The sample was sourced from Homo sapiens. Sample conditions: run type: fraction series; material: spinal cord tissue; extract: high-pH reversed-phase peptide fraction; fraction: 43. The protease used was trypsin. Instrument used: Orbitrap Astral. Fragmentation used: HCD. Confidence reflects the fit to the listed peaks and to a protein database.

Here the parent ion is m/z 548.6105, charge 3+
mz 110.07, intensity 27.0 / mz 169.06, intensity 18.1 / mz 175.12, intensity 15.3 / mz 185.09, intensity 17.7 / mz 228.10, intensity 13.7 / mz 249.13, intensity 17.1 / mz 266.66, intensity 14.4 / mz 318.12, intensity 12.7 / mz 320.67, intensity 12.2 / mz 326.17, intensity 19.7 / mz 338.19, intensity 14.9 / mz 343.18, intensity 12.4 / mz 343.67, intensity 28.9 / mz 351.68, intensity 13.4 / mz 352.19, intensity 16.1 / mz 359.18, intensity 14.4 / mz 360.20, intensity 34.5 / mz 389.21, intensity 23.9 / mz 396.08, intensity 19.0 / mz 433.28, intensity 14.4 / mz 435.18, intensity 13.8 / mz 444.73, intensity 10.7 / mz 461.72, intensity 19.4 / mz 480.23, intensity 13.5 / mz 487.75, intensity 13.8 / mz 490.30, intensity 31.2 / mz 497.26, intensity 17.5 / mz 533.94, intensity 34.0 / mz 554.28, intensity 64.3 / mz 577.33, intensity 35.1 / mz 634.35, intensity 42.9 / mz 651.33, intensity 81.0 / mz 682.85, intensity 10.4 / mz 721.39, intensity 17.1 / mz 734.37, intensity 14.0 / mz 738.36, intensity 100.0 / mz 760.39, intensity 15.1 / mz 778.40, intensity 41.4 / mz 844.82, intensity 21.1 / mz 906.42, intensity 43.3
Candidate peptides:
* [+304.2071]-QGSGSGQSPGHGQR (prob. 0.99)
Modified residues: a TMTpro tag on the N-terminus
Chemical formula: C59[13C]7H107N23[15N]2O24
Calculated mass: 1642.8096 Da
Precursor mass error: +0.0 ppm
Backbone bonds with an ion: 12 of 13
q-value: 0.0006
From protein: Hornerin (HRNR, Q86YZ3)
Protein's organism: Homo sapiens
Precursor neutral mass: 1642.810 Da
Residues whose order the peaks leave open: G12-Q13
Peak assignments:
110.07,Imm-H
175.12,y1+
185.09,internal SP
249.13,y4++
326.17,y6++
360.20,y3+
433.28,b1+
480.23,y4-NH3+
490.30,b2+
497.26,y4+
554.28,y5+
577.33,b3+
634.35,b4+
651.33,y6+
721.39,b5+
738.36,y7+
760.39,b6-H2O+
778.40,b6+
906.42,y9-NH3+